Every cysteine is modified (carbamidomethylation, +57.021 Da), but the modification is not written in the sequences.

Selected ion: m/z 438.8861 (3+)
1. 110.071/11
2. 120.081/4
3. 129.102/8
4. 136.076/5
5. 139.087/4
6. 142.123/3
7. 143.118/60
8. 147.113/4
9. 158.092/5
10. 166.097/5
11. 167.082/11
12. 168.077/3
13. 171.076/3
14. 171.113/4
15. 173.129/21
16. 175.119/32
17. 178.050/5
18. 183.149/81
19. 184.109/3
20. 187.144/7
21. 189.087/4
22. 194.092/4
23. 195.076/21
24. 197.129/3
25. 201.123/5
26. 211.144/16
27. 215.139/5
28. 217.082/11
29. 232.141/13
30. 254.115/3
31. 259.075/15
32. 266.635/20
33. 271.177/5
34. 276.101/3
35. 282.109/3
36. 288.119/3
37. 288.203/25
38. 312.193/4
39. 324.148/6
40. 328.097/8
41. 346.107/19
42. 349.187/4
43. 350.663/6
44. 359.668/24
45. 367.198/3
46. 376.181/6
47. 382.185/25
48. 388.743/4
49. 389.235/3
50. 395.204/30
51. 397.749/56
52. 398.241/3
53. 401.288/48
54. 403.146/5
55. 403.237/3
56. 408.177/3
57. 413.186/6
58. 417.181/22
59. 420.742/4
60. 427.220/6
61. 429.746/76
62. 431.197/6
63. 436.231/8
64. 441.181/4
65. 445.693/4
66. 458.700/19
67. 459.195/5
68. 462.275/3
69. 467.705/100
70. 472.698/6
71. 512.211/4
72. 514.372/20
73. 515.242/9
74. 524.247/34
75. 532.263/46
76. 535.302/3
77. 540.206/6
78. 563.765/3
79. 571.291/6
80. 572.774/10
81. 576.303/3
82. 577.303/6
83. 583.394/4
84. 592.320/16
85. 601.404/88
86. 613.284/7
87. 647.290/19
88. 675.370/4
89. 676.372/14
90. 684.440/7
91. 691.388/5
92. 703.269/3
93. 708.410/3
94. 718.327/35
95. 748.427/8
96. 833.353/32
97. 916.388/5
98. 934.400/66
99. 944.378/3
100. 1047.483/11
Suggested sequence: GIPITDADHYGR (99%)
PTMs: none | Monoisotopic mass: 1313.6364 Da | Precursor mass error: +0.0 ppm | Share of listed intensity explained: 56% | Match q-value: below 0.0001 | Organism: Pisum sativum | Order not fixed by the main ion series: G1-I2
Marked peaks:
y_1: 175.119
y_2: 232.141
y_3: 395.204
y_4: 532.263
y_4++: 266.635
y_5: 647.290
y_5++: 324.148
y_6: 718.327
y_6++: 359.668
y_7: 833.353
y_7++: 417.181
y_8: 934.400
y_8++: 467.705
y_9: 1047.483
y_9++: 524.247
y_10++: 572.774
y_10+++: 382.185
b_2: 171.113
y_1-NH3: 158.092
y_4-NH3: 515.242
y_6-H2O++: 350.663
y_7-H2O++: 408.177
y_8-H2O: 916.388
y_8-H2O++: 458.700
y_8-NH3++: 459.195
y_10-H2O++: 563.765
a_2: 143.118
internal IP-CO: 183.149
internal IT-CO: 187.144
internal TD-CO: 189.087
internal IT-H2O: 197.129
internal IP: 211.144
internal IT: 215.139
internal TD: 217.082
internal TDA: 288.119
internal PIT: 312.193
internal TDAD: 403.146
internal PITD: 427.220
internal PITDAD: 613.284
imm H: 110.071
imm Y: 136.076

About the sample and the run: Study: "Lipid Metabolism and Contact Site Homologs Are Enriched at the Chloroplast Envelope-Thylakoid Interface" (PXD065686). Material from Lathyrus oleraceus was analysed. The study asks how lipids move from the chloroplast envelope to the thylakoid membrane, testing for direct membrane contacts. Pea chloroplast membranes were split into inner envelope and thylakoid fractions and then separated on continuous sucrose gradients. Serial gradient fractions were profiled by proteomics to find proteins enriched in an intermediate-density membrane population. Sample conditions: material: chloroplast membrane fraction; extract: sucrose gradient membrane fraction, in-gel tryptic digest. The sample was digested using trypsin. Tandem mass spectra were obtained on Orbitrap Eclipse.